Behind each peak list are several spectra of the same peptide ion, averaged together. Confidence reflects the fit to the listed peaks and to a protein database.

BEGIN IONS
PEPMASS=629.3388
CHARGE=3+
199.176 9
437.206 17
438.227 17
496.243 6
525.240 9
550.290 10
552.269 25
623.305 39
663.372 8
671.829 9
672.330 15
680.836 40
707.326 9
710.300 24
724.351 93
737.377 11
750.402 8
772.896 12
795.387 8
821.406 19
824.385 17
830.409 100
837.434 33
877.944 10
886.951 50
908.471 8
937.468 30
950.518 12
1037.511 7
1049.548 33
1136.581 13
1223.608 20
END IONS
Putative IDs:
  IIDAIHSGELLTANYQK (confidence 0.99)
Modifications: none
Monoisotopic mass: 1884.9945 Da
Backbone bonds with an ion: 13 of 16
Organism: Zea mays
Ion assignments:
| m/z | ion |
|---|---|
| 199.176 | a2 |
| 437.206 | internal DAIH |
| 438.227 | y3 |
| 552.269 | y4 |
| 623.305 | y5 |
| 663.372 | b6 |
| 671.829 | y12-H2O++ |
| 680.836 | y12++ |
| 707.326 | y6-NH3 |
| 724.351 | y6 |
| 737.377 | y13++ |
| 750.402 | b7 |
| 772.896 | y14++ |
| 821.406 | y15-H2O++ |
| 830.409 | y15++ |
| 837.434 | y7 |
| 877.944 | y16-H2O++ |
| 886.951 | y16++ |
| 950.518 | y8 |
| 1049.548 | b10 |
| 1136.581 | y10 |
| 1223.608 | y11 |

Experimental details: The sample was taken from Zea mays. Tandem mass spectra were obtained by CID.